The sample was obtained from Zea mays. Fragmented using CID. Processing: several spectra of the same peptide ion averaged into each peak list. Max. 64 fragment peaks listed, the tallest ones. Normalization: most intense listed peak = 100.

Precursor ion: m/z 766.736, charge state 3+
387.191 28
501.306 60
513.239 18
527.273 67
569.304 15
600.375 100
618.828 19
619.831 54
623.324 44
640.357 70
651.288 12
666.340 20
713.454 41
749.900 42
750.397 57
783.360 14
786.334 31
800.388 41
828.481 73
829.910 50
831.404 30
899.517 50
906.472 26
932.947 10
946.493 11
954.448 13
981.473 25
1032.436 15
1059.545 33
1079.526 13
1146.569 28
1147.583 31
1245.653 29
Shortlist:
1) ANVELIC(cam)PGVVSC(cam)ADIVALAAR (almost certain, 99%)
Elemental formula: C98H168N28O31S2
Peak identities: 501.31 y(5) | 527.27 b(5) | 600.38 y(6) | 623.32 y(12)^2 | 640.36 b(6) | 713.45 y(7) | 749.90 y(15)^2 | 750.40 y(15)^2 M+1 | 783.36 b(7)-17 | 800.39 b(7) | 828.48 y(8) | 829.91 y(16)^2 | 899.52 y(9) | 954.45 b(9) | 1059.55 y(10) | 1146.57 y(11) | 1147.58 y(11) M+1 | 1245.65 y(12)